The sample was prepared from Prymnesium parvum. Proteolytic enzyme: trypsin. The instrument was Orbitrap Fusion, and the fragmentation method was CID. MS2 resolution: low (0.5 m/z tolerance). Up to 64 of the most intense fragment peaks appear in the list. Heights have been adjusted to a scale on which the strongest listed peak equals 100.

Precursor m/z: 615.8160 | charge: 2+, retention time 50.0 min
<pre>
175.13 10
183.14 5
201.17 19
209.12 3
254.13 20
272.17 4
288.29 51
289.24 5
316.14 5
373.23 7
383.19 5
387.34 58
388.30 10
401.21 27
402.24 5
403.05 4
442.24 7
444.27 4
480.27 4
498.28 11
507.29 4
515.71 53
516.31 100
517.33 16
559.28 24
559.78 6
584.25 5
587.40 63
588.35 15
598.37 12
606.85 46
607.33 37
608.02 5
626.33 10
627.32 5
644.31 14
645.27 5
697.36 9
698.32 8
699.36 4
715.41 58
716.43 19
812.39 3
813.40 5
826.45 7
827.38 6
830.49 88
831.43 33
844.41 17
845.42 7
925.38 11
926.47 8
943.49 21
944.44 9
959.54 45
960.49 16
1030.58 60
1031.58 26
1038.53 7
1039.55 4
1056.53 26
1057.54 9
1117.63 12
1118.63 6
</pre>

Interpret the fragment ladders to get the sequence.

The precursor, m/z 615.8160 with charge state 2+, has neutral mass 1229.617 Da.

y series, reading in from the C-terminus, initial value water plus a proton (19.018):
y1 175.13: +156.11 = R
y2 288.29: +113.16 = L/I
y3 387.34: +99.05 = V
y5 587.40: +200.06 = a gap, perhaps A + E, or L/I + S, or T + V
y7 830.49: +243.09 = a gap, perhaps D + K/Q, or E + N, or G + W, or R + S
y8 959.54: +129.05 = E
y9 1030.58: +71.04 = A
y10 1117.63: +87.05 = S
Gap between the last y ion and the whole peptide (MH+): 112.99 = L/I

We read the b series from the N-terminus, starting from a proton (1.007):
b2 201.17: +200.16 = a gap, perhaps A + E, or L/I + S, or T + V
b3 272.17: +71.00 = A
b4 401.21: +129.04 = E
b6 644.31: +243.10 = a gap, perhaps D + K/Q, or E + N, or G + W, or R + S
b8 844.41: +200.10 = a gap, perhaps A + E, or L/I + S, or T + V
b9 943.49: +99.08 = V
b10 1056.53: +113.04 = L/I
Final b -> MH+ less water: 156.08 = R

Sequence with mass gaps: LSAE[243.10 Da][200.10 Da]VLR. Any L could be I.

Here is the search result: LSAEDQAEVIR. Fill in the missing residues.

243.10 = DQ (calculated 243.086)
200.10 = AE (calculated 200.080)
Whole peptide: calculated 1229.625 Da, measured 1229.617.

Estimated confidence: 99%
Peak identities:
- 175.13: y(1)
- 183.14: b(2)-H2O
- 201.17: b(2)
- 254.13: b(3)-H2O
- 272.17: b(3)
- 288.29: y(2)
- 373.23: a(4)
- 383.19: b(4)-H2O
- 387.34: y(3)
- 388.30: y(3) iso1
- 401.21: b(4)
- 402.24: b(4) iso1
- 480.27: y(8) 2+
- 498.28: b(5)-H2O
- 515.71: y(9) 2+
- 516.31: b(5) or y(4)
- 559.28: y(10) 2+
- 587.40: y(5)
- 588.35: y(5) iso1
- 606.85: parent-H2O 2+
- 626.33: b(6)-H2O
- 644.31: b(6)
- 645.27: b(6) iso1
- 697.36: b(7)-H2O
- 715.41: y(6) or b(7)
- 812.39: y(7)-H2O
- 813.40: y(7)-NH3
- 826.45: b(8)-H2O
- 830.49: y(7)
- 831.43: y(7) iso1
- 844.41: b(8)
- 845.42: b(8) iso1
- 925.38: b(9)-H2O
- 943.49: b(9)
- 944.44: b(9) iso1
- 959.54: y(8)
- 960.49: y(8) iso1
- 1030.58: y(9)
- 1031.58: y(9) iso1
- 1038.53: b(10)-H2O
- 1056.53: b(10)
- 1057.54: b(10) iso1
- 1117.63: y(10)
- 1118.63: y(10) iso1